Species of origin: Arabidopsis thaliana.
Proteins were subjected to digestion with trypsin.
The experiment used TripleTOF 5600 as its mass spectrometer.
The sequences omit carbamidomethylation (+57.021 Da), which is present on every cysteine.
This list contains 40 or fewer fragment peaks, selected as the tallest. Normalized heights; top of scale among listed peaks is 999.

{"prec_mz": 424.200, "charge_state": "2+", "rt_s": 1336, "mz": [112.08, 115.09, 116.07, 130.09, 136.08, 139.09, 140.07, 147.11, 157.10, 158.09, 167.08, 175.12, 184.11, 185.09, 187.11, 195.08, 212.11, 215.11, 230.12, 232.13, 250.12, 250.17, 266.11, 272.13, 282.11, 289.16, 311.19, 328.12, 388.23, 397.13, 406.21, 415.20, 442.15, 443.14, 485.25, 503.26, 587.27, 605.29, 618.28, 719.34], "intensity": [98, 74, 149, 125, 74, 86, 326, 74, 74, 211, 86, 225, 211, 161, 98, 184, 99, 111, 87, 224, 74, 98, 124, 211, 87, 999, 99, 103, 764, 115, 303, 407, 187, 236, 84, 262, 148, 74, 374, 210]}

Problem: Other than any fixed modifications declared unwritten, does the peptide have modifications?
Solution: No modifications to list.

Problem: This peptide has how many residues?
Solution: Number of residues: 8.

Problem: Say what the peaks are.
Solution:
mz,ion
175.12,y1 +R
289.16,y3 +GG
388.23,y4 +V
503.26,y5 +D
618.28,y6 +D
719.34,y7 +T
230.12,b2 +QT
158.09,y1-NH3
215.11,y2-NH3
272.13,y3-NH3
485.25,y5-H2O
442.15,b4-H2O
443.14,b4-NH3
415.20,p-H2O^2
157.10,internal-VG

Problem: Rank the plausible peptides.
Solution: QTDDVGGR (0.99)

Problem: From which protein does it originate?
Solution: Varicose-related protein (VCR, Q9LTT9), residues 688 to 695; it is shared, with other genes numbering 3.

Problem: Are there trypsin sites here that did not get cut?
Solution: Zero.

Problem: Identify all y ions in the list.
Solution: y1, y3, y4, y5, y6 and y7.